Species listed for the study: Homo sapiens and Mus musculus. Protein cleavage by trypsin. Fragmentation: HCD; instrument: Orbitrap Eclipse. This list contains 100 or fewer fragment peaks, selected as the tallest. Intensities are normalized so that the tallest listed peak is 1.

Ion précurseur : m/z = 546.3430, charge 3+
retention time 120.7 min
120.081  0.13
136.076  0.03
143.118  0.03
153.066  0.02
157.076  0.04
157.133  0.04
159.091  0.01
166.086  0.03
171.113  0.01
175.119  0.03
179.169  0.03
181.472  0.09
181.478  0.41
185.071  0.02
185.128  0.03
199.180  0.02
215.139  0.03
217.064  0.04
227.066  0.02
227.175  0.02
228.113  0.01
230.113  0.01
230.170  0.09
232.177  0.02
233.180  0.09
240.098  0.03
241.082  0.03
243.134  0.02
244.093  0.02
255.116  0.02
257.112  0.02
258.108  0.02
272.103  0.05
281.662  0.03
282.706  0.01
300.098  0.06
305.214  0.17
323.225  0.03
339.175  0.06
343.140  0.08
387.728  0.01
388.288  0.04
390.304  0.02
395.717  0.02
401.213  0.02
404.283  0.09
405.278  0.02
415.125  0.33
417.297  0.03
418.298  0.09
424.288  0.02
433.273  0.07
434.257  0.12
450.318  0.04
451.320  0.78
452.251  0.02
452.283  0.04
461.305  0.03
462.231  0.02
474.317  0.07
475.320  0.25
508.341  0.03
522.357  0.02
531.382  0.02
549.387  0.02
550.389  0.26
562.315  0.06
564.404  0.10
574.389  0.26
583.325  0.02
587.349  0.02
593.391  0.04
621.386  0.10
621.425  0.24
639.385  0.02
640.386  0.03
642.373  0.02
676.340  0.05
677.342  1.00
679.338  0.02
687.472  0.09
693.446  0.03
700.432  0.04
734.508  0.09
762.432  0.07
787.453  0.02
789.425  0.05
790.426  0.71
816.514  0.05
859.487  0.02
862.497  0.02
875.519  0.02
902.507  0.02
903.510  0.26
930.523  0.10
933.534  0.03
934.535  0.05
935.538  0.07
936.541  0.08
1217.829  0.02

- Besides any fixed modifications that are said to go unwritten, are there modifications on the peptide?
  Reportable modification: yes; a TMTpro tag on the N-terminus and a TMTpro tag on K9.

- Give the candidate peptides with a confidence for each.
  [TMTpro]-EQDLILAVK[TMTpro], probability 0.99

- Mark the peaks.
  int. AV-CO = 143.118 | int. LA-CO = 157.133 | int. AV = 171.113 | int. LA = 185.128 | int. LI-CO = 199.180 | int. LI = 227.175 | int. QD = 244.093 | whole tag = 305.214 | b_1 = 434.257 | y_1 = 451.320 | y_2 = 550.389 | b_2 = 562.315 | y_3 = 621.425 | b_3 = 677.342 | y_4 = 734.508 | a_4 = 762.432 | b_4 = 790.426 | a_5 = 875.519 | b_5 = 903.510

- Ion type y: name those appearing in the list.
  y1, y2, y3 and y4.

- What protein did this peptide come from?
  Caskin-2 (CASKIN2, Q8WXE0, Homo sapiens), residues 4 to 12; the same sequence is also encoded elsewhere (other genes: 1).

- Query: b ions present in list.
  b1, b2, b3, b4 and b5.

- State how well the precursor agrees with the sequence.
  Taking 546.3425 as the calculated m/z, the error equals +0.9 ppm.